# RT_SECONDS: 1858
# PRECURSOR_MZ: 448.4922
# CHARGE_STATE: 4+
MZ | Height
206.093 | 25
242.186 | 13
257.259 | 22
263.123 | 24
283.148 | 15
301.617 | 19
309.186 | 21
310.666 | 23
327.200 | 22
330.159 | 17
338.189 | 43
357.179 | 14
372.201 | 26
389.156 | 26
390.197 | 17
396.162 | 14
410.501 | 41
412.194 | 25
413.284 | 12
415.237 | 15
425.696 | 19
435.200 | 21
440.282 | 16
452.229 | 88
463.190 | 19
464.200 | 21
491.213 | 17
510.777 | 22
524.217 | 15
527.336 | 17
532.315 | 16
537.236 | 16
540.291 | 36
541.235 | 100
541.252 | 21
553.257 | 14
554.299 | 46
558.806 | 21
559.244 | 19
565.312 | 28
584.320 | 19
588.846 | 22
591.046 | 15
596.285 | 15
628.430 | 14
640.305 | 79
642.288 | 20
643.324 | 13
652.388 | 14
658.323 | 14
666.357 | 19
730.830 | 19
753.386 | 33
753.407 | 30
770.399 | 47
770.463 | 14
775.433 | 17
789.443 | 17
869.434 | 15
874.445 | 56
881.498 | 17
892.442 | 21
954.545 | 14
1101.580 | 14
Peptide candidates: {"ESRGEVLKPETINYR": "99%"}
Modified residues: none
Molecular formula: C77H127N23O26
Calculated mass: 1789.9323 Da
Precursor mass error: +4.1 ppm
Explained intensity: 42%
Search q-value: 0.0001
Peak labels: 338.189 y2, 452.229 y3, 565.312 y4, 666.357 y5, 892.442 y7, 510.777 y8++, 559.244 b5, 658.323 b6, 435.200 y3-NH3, 874.445 y7-H2O, 558.806 y9-NH3++, 412.194 b4-H2O, 541.235 b5-H2O, 640.305 b6-H2O, 753.386 b7-H2O, 881.498 b8-H2O, 554.299 b10-H2O++, 242.186 internal-LK

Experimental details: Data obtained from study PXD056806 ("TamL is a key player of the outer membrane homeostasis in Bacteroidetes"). Sampled organism(s): Flavobacterium johnsoniae. Recorded for this sample: medium: CYE medium. Proteolysis: trypsin. Mass spectrometer used: timsTOF Pro.